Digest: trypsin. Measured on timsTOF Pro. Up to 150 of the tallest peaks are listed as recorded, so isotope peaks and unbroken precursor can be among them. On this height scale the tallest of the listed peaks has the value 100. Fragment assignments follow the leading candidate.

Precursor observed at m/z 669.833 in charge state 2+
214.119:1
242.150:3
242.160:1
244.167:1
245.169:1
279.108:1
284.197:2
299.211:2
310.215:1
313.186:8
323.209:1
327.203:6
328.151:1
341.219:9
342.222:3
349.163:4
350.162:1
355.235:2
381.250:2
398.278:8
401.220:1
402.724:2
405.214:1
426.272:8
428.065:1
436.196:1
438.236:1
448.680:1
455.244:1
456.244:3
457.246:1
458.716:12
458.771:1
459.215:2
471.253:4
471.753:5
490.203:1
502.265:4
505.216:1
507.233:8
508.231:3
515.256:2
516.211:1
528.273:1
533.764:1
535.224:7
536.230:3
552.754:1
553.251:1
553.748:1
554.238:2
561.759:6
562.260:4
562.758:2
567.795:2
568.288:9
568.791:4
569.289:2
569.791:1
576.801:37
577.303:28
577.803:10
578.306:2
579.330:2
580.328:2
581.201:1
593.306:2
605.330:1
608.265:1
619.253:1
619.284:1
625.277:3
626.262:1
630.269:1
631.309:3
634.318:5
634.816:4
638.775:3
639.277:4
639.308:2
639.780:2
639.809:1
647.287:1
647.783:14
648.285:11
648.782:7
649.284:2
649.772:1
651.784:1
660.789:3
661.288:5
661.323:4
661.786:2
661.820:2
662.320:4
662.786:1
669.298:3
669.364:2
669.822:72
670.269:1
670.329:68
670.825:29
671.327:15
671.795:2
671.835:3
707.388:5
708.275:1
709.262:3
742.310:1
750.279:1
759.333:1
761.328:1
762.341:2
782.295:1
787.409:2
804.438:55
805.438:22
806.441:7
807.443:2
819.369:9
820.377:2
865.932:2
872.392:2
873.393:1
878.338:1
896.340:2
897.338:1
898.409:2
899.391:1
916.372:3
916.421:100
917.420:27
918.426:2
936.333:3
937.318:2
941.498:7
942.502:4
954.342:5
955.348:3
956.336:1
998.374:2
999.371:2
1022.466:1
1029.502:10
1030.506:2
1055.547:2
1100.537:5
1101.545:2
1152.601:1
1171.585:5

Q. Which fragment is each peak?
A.
ion	m/z
VAA internal	242.150
PNH internal	349.163
y7++	402.724
YVAA internal	405.214
y8++	471.253
y8++ iso1	471.753
a5+	507.233
y9++	528.273
b5+	535.224
b5+ iso1	536.230
y10-NH3++	568.288
y10-NH3++ iso1	568.791
y10-NH3++ iso2	569.289
y10-NH3++ iso3	569.791
y10++	576.801
y10++ iso1	577.303
y10++ iso2	577.803
y10++ iso3	578.306
y5+	579.330
y11++	634.318
y11++ iso1	634.816
precursor-NH3++	661.323
precursor-NH3++ iso1	661.820
y6+	707.388
y7-NH3+	787.409
y7+	804.438
y7+ iso1	805.438
y7+ iso2	806.441
y7+ iso3	807.443
y8+	941.498
y8+ iso1	942.502
b9+	1022.466
y9+	1055.547
y10+	1152.601

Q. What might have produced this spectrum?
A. ADPNHPQYVAAR, 99%

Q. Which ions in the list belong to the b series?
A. b5 and b9.

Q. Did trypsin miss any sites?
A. Zero.

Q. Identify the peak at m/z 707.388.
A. m/z 707.388, ion y6+, the last 6 residues (QYVAAR), charge 1+.

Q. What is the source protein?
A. Peptidase M20 dimerisation domain-containing protein (EDS130_LOCUS8678, A0A814K4H9, Adineta ricciae), residues 390 to 401; the same sequence is also encoded elsewhere (other genes: 1).